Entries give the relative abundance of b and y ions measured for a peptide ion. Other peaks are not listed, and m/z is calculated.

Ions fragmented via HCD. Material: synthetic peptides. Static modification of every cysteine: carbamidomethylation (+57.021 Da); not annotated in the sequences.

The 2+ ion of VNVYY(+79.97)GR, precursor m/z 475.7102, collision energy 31
175.119	60	y1
214.119	629	b2
232.140	60	y2
313.187	50	b3
319.620	30	y4 2+
369.155	30	y5 2+
475.170	539	y3
638.233	999	y4
737.302	779	y5
851.345	290	y6

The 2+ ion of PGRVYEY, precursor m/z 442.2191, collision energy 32
155.081	30	b2
182.081	999	y1
205.629	20	b4 2+
287.161	300	b5 2+
311.183	360	b3
351.682	380	b6 2+
410.251	230	b4
573.314	719	b5
702.357	949	b6
729.357	70	y5
786.378	769	y6

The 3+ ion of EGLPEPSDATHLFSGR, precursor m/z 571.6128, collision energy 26
187.071	140	b2
300.155	70	b3
319.172	10	y3
444.738	20	y8 2+
466.241	30	y4
502.251	20	y9 2+
545.767	30	y10 2+
579.325	20	y5
594.294	999	y11 2+
658.815	30	y12 2+
707.341	579	y13 2+
716.384	20	y6
817.432	10	y7
888.469	20	y8
1187.580	50	y11

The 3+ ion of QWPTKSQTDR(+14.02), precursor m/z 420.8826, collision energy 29
189.135	280	y1
304.162	70	y2
315.145	20	b2
374.701	290	y6 2+
405.209	240	y3
425.225	380	y7 2+
473.751	999	y8 2+
533.268	180	y4
566.791	20	y9 2+
620.300	729	y5
748.395	260	y6
849.442	180	y7

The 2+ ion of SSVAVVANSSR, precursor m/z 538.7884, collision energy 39
175.071	270	b2
175.119	829	y1
262.151	190	y2
274.140	390	b3
345.177	330	b4
349.183	60	y3
444.245	70	b5
463.226	170	y4
495.272	90	y10 2+
534.263	689	y5
633.331	999	y6
728.394	50	b8
732.400	619	y7
803.437	769	y8
902.505	200	y9

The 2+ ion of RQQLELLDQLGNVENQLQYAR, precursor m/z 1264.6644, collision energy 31
175.119	110	y1
246.156	20	y2
285.167	30	b2
409.219	20	y3
413.226	10	b3
526.310	20	b4
537.278	20	y4
650.362	10	y5
655.352	130	b5
754.415	20	b13 2+
768.436	30	b6
778.421	20	y6
881.520	80	b7
892.464	140	y7
939.987	20	b16 2+
996.547	999	b8
1021.506	30	y8
1120.575	20	y9
1124.606	50	b9
1234.617	30	y10
1237.690	60	b10
1291.639	50	y11
1294.711	30	b11
1404.723	30	y12
1408.754	20	b12
1507.823	30	b13
1532.782	719	y13
1636.865	90	b14
1647.808	50	y14
1750.908	20	b15
1760.893	20	y15
1873.977	70	y16
1878.967	20	b16
1992.051	20	b17

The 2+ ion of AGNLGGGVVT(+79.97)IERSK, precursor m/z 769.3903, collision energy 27
147.113	130	y1
234.145	190	y2
243.109	879	b3
356.193	360	b4
390.246	260	y3
413.214	150	b5
519.289	380	y4
563.287	190	y10 2+
591.798	180	y11 2+
626.326	210	b8
632.373	350	y5
648.340	290	y12 2+
705.361	300	y13 2+
725.394	290	b9
733.872	170	y14 2+
813.387	330	y6
912.455	480	y7
1068.545	190	y9
1125.566	380	y10
1182.588	999	y11

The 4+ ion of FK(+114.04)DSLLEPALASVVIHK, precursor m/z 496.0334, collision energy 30
147.113	60	y1
248.666	10	y4 2+
284.172	190	y2
341.716	20	y6 2+
345.550	180	y10 3+
377.235	40	y7 2+
390.214	20	b2
397.256	130	y3
409.724	10	b6 2+
433.777	60	y8 2+
469.295	80	y9 2+
496.324	160	y4
505.241	50	b3
517.821	999	y10 2+
558.290	50	b9 2+
582.343	40	y11 2+
592.273	70	b4
595.393	60	y5
682.425	280	y6
705.357	559	b5
753.462	330	y7
818.441	220	b6
866.546	180	y8
937.583	100	y9
947.483	40	b7
1034.636	40	y10

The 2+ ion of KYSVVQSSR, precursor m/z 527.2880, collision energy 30
175.119	50	y1
292.166	130	b2
349.183	40	y3
379.198	20	b3
477.242	130	y4
478.266	40	b4
576.310	250	y5
675.378	140	y6
762.410	999	y7
925.474	709	y8

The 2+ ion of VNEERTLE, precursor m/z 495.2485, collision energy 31
148.060	368	y1
214.119	379	b2
261.145	42	y2
343.161	63	b3
365.180	53	b6 2+
445.714	53	y7 2+
518.293	231	y4
647.336	431	y5
729.353	137	b6
776.378	957	y6
842.437	126	b7
890.421	999	y7

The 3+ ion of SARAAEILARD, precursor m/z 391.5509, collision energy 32
158.092	10	b3 2+
159.076	20	b2
229.130	30	b5 2+
237.637	40	y4 2+
290.146	50	y2
293.651	30	b6 2+
315.178	90	b3
361.183	759	y3
386.215	60	b4
457.252	270	b5
474.267	939	y4
507.788	20	y9 2+
543.307	30	y10 2+
586.294	999	b6
699.378	140	b7
716.394	20	y6